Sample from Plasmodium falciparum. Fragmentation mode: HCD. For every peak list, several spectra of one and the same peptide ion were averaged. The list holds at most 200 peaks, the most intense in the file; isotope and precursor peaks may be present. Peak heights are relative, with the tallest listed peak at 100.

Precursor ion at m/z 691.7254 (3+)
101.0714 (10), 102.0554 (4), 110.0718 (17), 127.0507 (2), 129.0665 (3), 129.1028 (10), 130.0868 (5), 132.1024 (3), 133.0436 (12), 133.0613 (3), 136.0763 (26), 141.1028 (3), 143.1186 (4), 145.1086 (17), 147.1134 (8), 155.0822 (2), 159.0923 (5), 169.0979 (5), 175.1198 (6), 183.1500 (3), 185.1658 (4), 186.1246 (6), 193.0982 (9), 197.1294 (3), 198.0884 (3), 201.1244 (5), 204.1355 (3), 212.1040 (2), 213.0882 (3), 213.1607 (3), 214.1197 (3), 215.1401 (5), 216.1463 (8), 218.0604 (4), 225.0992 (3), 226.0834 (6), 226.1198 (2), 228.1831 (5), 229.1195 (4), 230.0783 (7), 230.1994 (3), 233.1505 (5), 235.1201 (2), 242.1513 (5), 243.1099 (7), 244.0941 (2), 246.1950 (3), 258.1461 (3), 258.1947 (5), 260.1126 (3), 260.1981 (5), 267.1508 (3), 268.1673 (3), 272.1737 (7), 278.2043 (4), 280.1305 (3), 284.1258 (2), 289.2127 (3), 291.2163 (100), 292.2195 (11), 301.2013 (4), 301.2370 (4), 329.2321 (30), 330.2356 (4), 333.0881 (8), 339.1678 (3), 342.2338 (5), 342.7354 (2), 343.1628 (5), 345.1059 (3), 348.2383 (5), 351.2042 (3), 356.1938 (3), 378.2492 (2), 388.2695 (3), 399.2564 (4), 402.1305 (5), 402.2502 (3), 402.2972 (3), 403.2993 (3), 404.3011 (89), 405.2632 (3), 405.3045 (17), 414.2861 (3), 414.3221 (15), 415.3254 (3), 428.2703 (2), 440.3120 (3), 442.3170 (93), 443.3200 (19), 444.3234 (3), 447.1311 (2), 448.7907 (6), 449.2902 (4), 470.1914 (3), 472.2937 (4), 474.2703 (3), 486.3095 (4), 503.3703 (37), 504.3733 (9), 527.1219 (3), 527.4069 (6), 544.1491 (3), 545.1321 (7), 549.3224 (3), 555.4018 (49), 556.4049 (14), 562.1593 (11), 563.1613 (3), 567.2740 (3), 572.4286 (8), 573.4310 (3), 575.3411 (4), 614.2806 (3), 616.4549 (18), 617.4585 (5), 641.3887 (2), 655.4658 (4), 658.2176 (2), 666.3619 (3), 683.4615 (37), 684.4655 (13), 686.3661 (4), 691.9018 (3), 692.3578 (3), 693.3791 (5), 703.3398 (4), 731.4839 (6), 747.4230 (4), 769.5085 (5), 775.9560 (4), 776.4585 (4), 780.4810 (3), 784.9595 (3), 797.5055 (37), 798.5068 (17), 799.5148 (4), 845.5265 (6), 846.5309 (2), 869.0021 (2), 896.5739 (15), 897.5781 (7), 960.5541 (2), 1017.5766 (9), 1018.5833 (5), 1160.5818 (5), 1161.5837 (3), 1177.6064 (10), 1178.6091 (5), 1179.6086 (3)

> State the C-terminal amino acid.
K, that is, lysine.

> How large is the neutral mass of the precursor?
A neutral mass of 2072.154 Da follows from (m/z − 1.00728) × 3.

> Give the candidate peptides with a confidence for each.
(itraq4)-ALLLQNVC(cam)GDNDLVIK(itraq4), 0.99

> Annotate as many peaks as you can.
101.0714 imm Q, 133.0436 imm C(cam), 145.1086 cleaved tag, 185.1658 LV-CO internal, 186.1246 NV-CO internal, 201.1244 DL-CO internal, 213.1607 LV internal, 214.1197 NV internal, 216.1463 b1, 218.0604 C(cam)G internal, 229.1195 DL internal, 230.0783 DN internal, 242.1513 LQ internal, 243.1099 QN internal, 260.1126 VC(cam) internal, 291.2163 y1, 292.2195 y1 13C, 301.2370 a2, 329.2321 b2, 330.2356 b2 13C, 333.0881 C(cam)GD internal, 343.1628 NDL internal, 345.1059 DND internal, 356.1938 LQN internal, 402.1305 GDND internal, 404.3011 y2, 405.3045 y2 13C, 414.3221 a3, 415.3254 a3 13C, 442.3170 b3, 443.3200 b3 13C, 444.3234 b3 13C2, 447.1311 C(cam)GDN internal, 503.3703 y3, 504.3733 y3 13C, 527.4069 a4, 555.4018 b4, 556.4049 b4 13C, 616.4549 y4, 617.4585 y4 13C, 655.4658 a5, 683.4615 b5, 684.4655 b5 13C, 731.4839 y5, 769.5085 a6, 780.4810 b6-NH3, 797.5055 b6, 798.5068 b6 13C, 799.5148 b6 13C2, 845.5265 y6, 846.5309 y6 13C, 896.5739 b7, 897.5781 b7 13C, 960.5541 y7, 1017.5766 y8, 1018.5833 y8 13C, 1160.5818 y9-NH3, 1161.5837 y9-NH3 13C, 1177.6064 y9, 1178.6091 y9 13C, 1179.6086 y9 13C2